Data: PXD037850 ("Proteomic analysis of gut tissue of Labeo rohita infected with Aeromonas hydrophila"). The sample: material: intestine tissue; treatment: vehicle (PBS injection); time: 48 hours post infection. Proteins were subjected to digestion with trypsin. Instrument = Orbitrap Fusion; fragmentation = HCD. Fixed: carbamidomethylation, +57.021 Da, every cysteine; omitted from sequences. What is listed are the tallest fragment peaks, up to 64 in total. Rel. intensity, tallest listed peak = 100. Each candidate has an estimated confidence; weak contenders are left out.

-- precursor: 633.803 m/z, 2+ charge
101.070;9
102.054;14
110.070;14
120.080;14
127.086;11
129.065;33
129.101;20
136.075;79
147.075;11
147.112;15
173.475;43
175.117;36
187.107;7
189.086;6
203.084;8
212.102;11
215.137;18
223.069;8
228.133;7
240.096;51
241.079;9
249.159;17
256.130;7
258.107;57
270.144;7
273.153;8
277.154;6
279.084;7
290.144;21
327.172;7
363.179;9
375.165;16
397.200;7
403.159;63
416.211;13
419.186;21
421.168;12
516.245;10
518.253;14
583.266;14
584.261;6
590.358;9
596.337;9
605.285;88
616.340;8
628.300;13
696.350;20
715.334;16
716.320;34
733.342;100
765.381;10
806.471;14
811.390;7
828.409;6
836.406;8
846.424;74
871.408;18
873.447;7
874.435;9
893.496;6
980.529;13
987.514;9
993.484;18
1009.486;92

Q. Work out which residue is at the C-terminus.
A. It is arginine (R).

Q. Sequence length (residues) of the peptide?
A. It contains 10 residues.

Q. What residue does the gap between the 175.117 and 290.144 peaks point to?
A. The spacing comes out at 115.027. That corresponds to aspartate (D), residue mass 115.027.

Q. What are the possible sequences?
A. EQYLQSVEDR
Confidence: confident, 99%

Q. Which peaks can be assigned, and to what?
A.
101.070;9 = imm Q
102.054;14 = a1+
110.070;14 = unknown
120.080;14 = unknown
127.086;11 = unknown
129.065;33 = unknown
129.101;20 = unknown
136.075;79 = imm Y
147.075;11 = unknown
147.112;15 = unknown
173.475;43 = unknown
175.117;36 = y1+
187.107;7 = int. SV
189.086;6 = unknown
203.084;8 = unknown
212.102;11 = unknown
215.137;18 = unknown
223.069;8 = unknown
228.133;7 = unknown
240.096;51 = b2-H2O+
241.079;9 = b2-NH3+
249.159;17 = int. YL-CO
256.130;7 = unknown
258.107;57 = b2+
270.144;7 = unknown
273.153;8 = unknown
277.154;6 = int. YL
279.084;7 = unknown
290.144;21 = y2+
327.172;7 = unknown
363.179;9 = unknown
375.165;16 = unknown
397.200;7 = unknown
403.159;63 = b3-H2O+
416.211;13 = unknown
419.186;21 = y3+
421.168;12 = b3+
516.245;10 = b4-H2O+
518.253;14 = y4+
583.266;14 = unknown
584.261;6 = unknown
590.358;9 = unknown
596.337;9 = unknown
605.285;88 = y5+
616.340;8 = unknown
628.300;13 = unknown
696.350;20 = unknown
715.334;16 = y6-H2O+
716.320;34 = y6-NH3+
733.342;100 = y6+
765.381;10 = unknown
806.471;14 = unknown
811.390;7 = unknown
828.409;6 = y7-H2O+
836.406;8 = unknown
846.424;74 = y7+
871.408;18 = unknown
873.447;7 = unknown
874.435;9 = unknown
893.496;6 = unknown
980.529;13 = unknown
987.514;9 = unknown
993.484;18 = unknown
1009.486;92 = y8+